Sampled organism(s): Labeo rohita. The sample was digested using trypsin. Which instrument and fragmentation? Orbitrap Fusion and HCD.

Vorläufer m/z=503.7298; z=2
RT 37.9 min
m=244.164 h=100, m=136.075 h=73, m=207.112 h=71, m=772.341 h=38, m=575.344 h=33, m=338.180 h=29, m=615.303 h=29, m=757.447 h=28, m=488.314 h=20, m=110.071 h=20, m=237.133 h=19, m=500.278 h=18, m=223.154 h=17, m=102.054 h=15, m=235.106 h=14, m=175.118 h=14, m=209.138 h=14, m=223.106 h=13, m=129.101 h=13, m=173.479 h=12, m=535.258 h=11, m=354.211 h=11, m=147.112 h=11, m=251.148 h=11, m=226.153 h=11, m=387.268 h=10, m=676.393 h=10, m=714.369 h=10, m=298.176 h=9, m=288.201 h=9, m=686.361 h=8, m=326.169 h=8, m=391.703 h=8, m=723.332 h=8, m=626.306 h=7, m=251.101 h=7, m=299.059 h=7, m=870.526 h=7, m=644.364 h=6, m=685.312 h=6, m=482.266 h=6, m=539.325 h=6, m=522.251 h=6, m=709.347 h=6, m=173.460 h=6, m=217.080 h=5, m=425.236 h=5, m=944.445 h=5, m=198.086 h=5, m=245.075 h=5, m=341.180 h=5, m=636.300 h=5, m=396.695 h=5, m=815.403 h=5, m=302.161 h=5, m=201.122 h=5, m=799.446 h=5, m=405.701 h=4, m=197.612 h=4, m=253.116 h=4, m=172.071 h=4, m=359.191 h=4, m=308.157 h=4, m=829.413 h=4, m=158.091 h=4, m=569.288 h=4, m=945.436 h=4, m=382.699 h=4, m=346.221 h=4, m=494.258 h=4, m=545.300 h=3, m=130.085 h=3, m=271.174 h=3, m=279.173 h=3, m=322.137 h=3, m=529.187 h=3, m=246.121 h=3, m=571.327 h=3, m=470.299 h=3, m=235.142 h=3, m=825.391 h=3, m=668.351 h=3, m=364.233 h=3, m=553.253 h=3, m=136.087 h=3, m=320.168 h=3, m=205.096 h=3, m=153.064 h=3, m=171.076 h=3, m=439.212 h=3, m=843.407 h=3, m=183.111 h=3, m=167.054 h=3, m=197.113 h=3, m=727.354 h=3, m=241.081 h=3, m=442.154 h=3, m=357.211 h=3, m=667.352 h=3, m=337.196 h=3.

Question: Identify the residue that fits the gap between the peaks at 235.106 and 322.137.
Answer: The two peaks differ by 87.031; this matches serine (S), residue mass 87.032.

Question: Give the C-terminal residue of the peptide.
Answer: That is lysine (K).

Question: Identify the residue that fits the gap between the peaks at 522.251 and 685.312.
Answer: Delta = 163.061; match: tyrosine (Y) (residue mass 163.063).

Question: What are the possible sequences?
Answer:
- AYSYYDPK (99%)

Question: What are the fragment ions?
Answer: y1-H2O (129.101), y1-NH3 (130.085), immonium Y (136.075), y1 (147.112), a2 (207.112), y2-H2O (226.153), b2 (235.106), y2 (244.164), y4-NH3²⁺ (253.116), b3 (322.137), y3-H2O (341.180), y3 (359.191), internal YYD (442.154), y4 (522.251), internal SYYD (529.187), y5 (685.312), y6 (772.341)
Further peaks fit a co-eluting peptide: HIIVLAEGR, charge 2, m/z 504.30; its peaks: y1 (175.118), b2 (251.148), b3 (364.233), y5 (545.300), y6 (644.364), y7 (757.447)